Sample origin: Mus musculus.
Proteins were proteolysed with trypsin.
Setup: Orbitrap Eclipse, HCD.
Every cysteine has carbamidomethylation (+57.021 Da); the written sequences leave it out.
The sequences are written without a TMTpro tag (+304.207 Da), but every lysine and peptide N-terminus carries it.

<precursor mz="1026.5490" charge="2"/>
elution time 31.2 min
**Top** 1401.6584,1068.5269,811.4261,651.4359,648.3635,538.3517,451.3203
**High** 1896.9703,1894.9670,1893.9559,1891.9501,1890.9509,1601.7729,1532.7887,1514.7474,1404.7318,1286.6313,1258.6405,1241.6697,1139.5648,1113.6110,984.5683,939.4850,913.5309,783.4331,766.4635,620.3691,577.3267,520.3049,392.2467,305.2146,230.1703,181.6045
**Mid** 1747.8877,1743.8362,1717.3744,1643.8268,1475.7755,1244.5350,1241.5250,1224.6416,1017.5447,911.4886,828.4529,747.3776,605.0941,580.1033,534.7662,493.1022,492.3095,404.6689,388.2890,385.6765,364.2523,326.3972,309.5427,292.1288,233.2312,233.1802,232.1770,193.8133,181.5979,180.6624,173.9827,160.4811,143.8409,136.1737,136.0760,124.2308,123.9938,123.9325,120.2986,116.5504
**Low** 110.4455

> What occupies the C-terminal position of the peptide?
K = lysine.

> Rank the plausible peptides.
1) SQGAYQEAFDISK (99%)

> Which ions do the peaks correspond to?
136.08 (immonium Y); 292.13 (int YQ); 305.21 (whole tag); 364.25 (a1); 392.25 (b1); 451.32 (y1); 492.31 (a2); 520.30 (b2); 538.35 (y2); 577.33 (b3); 620.37 (a4); 648.36 (b4); 651.44 (y3); 766.46 (y4); 783.43 (a5); 811.43 (b5); 911.49 (a6); 913.53 (y5); 939.49 (b6); 984.57 (y6); 1017.54 (prec-18^2); 1068.53 (b7); 1113.61 (y7); 1139.56 (b8); 1224.64 (y8-17); 1241.67 (y8); 1258.64 (a9); 1286.63 (b9); 1401.66 (b10); 1404.73 (y9); 1475.78 (y10); 1514.75 (b11); 1532.79 (y11); 1601.77 (b12); 1643.83 (y12-17)

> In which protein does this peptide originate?
14-3-3 protein theta (Ywhaq, P68254), residues 145 to 157.

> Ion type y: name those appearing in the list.
y1, y2, y3, y4, y5, y6, y7, y8, y9, y10 and y11.

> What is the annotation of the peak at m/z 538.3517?
That peak, m/z 538.3517, is y2: the last 2 residues (SK), charge 1+.